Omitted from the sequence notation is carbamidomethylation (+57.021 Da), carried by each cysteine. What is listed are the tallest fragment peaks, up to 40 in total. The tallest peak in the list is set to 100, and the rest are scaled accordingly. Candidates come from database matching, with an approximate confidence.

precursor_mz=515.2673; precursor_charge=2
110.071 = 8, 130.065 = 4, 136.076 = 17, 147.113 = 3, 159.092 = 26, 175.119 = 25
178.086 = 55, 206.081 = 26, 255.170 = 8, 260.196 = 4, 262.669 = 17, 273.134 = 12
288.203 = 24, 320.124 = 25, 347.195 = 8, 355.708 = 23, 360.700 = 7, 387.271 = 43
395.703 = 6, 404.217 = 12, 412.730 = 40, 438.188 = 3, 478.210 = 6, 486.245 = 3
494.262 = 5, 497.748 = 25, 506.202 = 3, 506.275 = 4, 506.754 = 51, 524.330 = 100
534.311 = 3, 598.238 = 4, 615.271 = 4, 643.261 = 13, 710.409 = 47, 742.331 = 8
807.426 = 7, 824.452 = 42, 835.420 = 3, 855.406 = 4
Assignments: 524.330: y(4); 178.086: a(1); 506.754: precursor-NH3 2+; 710.409: y(5); 387.271: y(3); 824.452: y(6); 412.730: y(6) 2+; 206.081: b(1); 159.092: immonium W; 320.124: b(2); 175.119: y(1); 288.203: y(2); 355.708: y(5) 2+; 136.076: immonium Y; 262.669: y(4) 2+; 643.261: b(4); 404.217: y(6)-NH3 2+; 110.071: immonium H; 347.195: y(5)-NH3 2+; 742.331: b(5); 807.426: y(6)-NH3; 478.210: a(3); 615.271: a(4); 855.406: b(6); 438.188: internal NWH; 506.202: b(3)
Possible peptides:
1) (ac)-YNWHVLR: fairly confident, 85%
Modified residues: acetylation on the N-terminus; Molecular formula: C49H68N14O11; Calculated monoisotopic mass: 1028.5192 Da; Precursor mass error: +0.8 ppm; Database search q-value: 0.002; Observed mass: 1028.520 Da

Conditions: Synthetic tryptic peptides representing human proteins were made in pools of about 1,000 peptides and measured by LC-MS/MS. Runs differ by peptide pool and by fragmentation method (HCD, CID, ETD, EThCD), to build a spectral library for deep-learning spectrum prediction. Fragmentation by HCD; spectra measured on Orbitrap Fusion ETD. Origin: chemical peptide synthesis.